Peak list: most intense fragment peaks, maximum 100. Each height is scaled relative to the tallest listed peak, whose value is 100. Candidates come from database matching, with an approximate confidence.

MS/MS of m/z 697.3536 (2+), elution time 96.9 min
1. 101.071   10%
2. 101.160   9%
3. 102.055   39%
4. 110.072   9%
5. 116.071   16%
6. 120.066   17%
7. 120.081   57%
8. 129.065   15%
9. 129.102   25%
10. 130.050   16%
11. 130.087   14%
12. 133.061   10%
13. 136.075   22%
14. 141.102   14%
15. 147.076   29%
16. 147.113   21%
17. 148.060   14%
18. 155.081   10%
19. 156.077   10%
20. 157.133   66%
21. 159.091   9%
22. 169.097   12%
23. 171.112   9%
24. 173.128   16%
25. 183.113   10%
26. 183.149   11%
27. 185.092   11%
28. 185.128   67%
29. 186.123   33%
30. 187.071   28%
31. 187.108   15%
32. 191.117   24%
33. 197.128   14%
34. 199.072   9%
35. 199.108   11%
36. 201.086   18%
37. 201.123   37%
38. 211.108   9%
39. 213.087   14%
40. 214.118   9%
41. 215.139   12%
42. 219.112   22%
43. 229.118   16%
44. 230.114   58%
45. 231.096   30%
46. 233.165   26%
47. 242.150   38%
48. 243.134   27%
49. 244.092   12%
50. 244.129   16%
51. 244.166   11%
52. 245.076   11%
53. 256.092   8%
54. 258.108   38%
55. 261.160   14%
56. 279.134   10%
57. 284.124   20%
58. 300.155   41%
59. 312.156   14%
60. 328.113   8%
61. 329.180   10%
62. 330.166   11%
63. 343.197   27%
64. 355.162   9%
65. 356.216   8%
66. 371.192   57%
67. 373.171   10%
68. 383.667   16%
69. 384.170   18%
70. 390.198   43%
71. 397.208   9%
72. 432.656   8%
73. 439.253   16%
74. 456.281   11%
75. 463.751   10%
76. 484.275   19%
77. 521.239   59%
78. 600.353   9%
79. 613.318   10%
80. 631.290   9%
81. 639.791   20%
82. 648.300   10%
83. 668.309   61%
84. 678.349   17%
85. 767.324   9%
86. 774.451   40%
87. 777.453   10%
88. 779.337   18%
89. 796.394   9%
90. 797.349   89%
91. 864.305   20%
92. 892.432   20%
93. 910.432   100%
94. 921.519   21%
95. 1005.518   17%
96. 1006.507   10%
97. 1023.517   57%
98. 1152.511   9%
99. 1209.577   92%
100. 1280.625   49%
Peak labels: 101.071 int. AG-CO | 102.055 imm E | 120.081 imm F | 129.065 int. AG | 129.102 y1-H2O+ | 130.087 y1-NH3+ | 147.113 y1+ | 157.133 a2+ | 185.128 b2+ | 187.071 int. GE | 215.139 int. EL-CO | 242.150 b3+ | 243.134 int. EL | 244.092 int. NE | 258.108 int. AGE | 300.155 int. GEL | 343.197 a4+ | 356.216 int. ELL | 371.192 b4+ | 373.171 y3-NH3+ | 390.198 y3+ | 456.281 a5+ | 484.275 b5+ | 521.239 y4+ | 668.309 y5+ | 779.337 y6-H2O+ | 797.349 y6+ | 910.432 y7+ | 1023.517 y8+ | 1209.577 y10+ | 1280.625 y11+
Peptide call: IAGELLEFMNEK (prob. 0.98)
Molecular formula: C62H100N14O20S
Precursor mass error: -2.3 ppm
Taxon: Blautia producta
Precursor neutral mass: 1392.693 Da
Residues the ladder does not order: N10-E11

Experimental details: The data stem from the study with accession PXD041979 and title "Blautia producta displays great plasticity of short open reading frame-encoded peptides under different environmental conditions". The sample was taken from Blautia producta ATCC 27340 = DSM 2950. Conditions of this sample: strain: DSM 2950; genome: CP039126; material: cells; time: exponential phase; medium: YCFA; extract: low-molecular-weight fraction, basic depletion (ACN/TEAB). Protease for the digest: trypsin. Dissociation method: HCD.